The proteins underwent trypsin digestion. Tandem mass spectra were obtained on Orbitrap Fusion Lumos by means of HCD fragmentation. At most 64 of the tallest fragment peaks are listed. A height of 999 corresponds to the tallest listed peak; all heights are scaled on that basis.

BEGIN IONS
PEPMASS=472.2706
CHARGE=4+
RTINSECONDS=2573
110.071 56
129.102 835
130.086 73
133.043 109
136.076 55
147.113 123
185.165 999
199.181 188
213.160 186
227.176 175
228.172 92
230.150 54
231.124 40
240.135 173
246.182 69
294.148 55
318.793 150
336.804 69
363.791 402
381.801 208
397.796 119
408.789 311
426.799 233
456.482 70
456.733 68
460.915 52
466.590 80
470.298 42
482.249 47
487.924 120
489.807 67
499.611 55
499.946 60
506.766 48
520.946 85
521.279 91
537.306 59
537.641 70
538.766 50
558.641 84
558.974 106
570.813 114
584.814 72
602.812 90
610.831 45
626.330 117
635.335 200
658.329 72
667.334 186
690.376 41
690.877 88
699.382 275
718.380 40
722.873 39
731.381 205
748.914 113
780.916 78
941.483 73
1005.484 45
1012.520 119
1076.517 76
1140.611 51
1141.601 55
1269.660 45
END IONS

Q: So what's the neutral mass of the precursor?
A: It comes to 1885.053 Da, via (m/z − 1.00728) × 4.

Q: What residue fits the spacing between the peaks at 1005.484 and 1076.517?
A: The peaks are 71.033 apart, matching alanine (A) with residue mass 71.037.

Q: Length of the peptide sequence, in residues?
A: 16 amino acid residues.

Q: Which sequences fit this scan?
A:
  VILVKEKATGRYYAM(+15.99)K	99%

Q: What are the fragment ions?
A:
185.165 a2
129.102 y1-H2O
699.382 y12-CH4SO 2+
731.381 y12 2+
635.335 y11-CH4SO 2+
213.160 b2
667.334 y11 2+
147.113 y1
487.924 y12 3+
1012.520 y9-CH4SO
570.813 y10-CH4SO 2+
748.914 y13-CH4SO 2+
558.974 y14 3+ isotope
521.279 y13 3+ isotope
602.812 y10 2+
520.946 y13 3+
558.641 y14 3+
780.916 y13 2+
1076.517 y9
130.086 y1-NH3
941.483 y8-CH4SO
658.329 y11-H2O 2+
136.076 imm(Y)
294.148 y2
230.150 y2-CH4SO
1140.611 y10-CH4SO
538.766 y9 2+
506.766 y9-CH4SO 2+
1005.484 y8
1269.660 y11-CH4SO
470.298 LVKE internal
722.873 y12-NH3 2+

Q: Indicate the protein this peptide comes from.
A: RAC-alpha serine/threonine-protein kinase (AKT1, P31749), residues 164 to 179.

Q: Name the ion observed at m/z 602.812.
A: The signal at m/z 602.812 is annotated y10 2+: the last 10 residues (KATGRYYAMK), charge 2+.

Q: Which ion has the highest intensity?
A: At m/z 185.165: a2, corresponding to the first 2 residues (VI), charge 1+, minus CO.